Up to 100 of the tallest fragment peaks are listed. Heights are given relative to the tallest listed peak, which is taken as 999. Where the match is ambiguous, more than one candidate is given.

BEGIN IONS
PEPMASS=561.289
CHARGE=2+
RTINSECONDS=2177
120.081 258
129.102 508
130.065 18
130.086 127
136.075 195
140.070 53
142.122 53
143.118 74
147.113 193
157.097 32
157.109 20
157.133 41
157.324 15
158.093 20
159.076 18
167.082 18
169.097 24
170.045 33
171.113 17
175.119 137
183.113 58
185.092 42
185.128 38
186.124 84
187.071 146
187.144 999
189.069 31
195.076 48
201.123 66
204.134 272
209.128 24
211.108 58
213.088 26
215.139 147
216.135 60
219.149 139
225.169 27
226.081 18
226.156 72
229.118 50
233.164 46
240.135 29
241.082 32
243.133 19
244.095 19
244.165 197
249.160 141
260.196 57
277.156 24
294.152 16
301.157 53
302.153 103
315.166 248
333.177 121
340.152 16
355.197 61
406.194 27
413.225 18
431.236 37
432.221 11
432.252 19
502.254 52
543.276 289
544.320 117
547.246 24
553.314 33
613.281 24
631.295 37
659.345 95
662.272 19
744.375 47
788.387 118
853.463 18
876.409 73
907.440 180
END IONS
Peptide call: TIYLEEEPK [99%]
Mods: none
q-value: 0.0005
Observed mass: 1120.563 Da
Explained peaks:
| m/z | ion |
|---|---|
| 187.144 | a2 |
| 129.102 | y1-H2O |
| 244.165 | y2 |
| 136.075 | immonium Y |
| 147.113 | y1 |
| 907.440 | y7 |
| 215.139 | b2 |
| 130.086 | y1-NH3 |
| 226.156 | y2-H2O |
| 355.197 | y3-H2O |
| 502.254 | y4 |
| 744.375 | y6 |
| 631.295 | y5 |
| 406.194 | internal YLE |
| 613.281 | y5-H2O |

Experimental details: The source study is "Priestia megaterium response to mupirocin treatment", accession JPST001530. The sample was obtained from Priestia megaterium NBRC 15308 = ATCC 14581. Sample details: strain: NBRC 15308 (ATCC 14581). The digest was prepared with trypsin. The instrument was Q Exactive.